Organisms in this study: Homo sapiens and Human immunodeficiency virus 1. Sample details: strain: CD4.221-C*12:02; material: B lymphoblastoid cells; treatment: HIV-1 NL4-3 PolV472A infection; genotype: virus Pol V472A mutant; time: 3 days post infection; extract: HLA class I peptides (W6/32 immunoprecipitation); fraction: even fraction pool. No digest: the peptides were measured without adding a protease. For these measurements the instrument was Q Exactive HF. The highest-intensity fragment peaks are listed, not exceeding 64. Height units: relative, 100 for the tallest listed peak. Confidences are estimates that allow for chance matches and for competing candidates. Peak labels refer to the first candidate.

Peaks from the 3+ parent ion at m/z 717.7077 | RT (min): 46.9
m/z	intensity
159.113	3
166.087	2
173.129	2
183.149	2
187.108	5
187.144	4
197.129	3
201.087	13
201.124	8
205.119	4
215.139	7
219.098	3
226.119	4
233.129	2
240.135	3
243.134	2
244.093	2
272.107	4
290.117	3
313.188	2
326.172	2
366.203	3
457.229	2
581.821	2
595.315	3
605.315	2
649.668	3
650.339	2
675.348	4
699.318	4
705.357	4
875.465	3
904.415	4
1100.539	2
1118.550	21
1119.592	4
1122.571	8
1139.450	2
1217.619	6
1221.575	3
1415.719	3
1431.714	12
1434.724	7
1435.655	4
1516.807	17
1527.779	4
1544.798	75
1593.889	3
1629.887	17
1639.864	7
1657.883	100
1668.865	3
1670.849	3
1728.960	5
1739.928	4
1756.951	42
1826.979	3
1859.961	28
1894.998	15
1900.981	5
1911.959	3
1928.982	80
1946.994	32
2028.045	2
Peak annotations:
m/z 205.119: y2
m/z 675.348: y12^2+
m/z 705.357: b6
m/z 1431.714: b12
m/z 1544.798: b13
m/z 1657.883: b14
m/z 1756.951: b15
m/z 1859.961: b16
m/z 1946.994: b17
m/z 187.108: y2-H2O
m/z 650.339: b11-H2O^2+
m/z 1527.779: b13-NH3
m/z 1639.864: b14-H2O
m/z 1739.928: b15-NH3
m/z 1928.982: b17-H2O
m/z 2028.045: b18-H2O
m/z 233.129: a2
m/z 1516.807: a13
m/z 1629.887: a14
m/z 1728.960: a15
m/z 226.119: QP internal
m/z 272.107: VCS-H2O internal
m/z 290.117: VCS internal
m/z 313.188: PSK internal
Shortlist:
* YPSKTQPLQHHNLLVCSVS | probable, 90%
Mods: none | Theoretical neutral mass: 2150.0943 Da | Intensity explained: 72% | Backbone bonds with an ion: 8 of 18 | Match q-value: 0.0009 | Neutral mass: 2150.101 Da | Order not shown by the fragments: Y1-Q6, L8-N12, V18-S19